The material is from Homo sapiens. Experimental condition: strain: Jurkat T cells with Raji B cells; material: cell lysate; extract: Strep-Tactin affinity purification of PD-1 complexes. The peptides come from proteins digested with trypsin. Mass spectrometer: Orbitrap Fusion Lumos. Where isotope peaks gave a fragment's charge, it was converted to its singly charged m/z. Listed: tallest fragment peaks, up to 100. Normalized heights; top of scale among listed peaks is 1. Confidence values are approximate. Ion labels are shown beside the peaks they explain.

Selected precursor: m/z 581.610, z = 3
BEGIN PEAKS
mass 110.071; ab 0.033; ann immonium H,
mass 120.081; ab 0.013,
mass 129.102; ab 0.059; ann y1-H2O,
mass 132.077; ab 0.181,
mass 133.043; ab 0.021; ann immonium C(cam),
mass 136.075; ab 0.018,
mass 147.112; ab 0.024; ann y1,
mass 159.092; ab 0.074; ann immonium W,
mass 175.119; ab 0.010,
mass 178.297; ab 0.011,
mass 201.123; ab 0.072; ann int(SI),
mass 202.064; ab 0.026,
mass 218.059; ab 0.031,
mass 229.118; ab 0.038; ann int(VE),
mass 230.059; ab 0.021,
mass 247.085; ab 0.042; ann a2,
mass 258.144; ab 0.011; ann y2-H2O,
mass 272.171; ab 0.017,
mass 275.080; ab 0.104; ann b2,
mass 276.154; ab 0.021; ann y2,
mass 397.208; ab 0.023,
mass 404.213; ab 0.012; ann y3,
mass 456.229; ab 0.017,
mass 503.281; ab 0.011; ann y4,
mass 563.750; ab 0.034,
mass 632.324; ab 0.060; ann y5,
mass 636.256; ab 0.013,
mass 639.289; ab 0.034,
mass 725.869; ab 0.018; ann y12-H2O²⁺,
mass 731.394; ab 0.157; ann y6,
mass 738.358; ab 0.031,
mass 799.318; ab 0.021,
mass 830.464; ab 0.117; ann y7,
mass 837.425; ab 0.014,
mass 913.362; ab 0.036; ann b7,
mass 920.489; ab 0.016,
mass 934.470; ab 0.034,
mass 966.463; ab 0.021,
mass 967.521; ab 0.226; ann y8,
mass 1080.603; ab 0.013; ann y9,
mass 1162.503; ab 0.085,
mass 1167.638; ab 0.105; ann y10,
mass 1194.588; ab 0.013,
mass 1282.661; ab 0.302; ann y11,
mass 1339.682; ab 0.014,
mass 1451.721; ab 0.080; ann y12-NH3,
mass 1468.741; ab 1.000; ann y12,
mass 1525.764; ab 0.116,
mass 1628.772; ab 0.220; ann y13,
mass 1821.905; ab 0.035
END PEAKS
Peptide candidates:
#1 (+57.02)-GC(+57.02)WDSIHVVEVQEK: 0.50
#2 GC(+57.02)WD(+57.02)SIHVVEVQEK: 0.20
Measured neutral mass: 1741.808 Da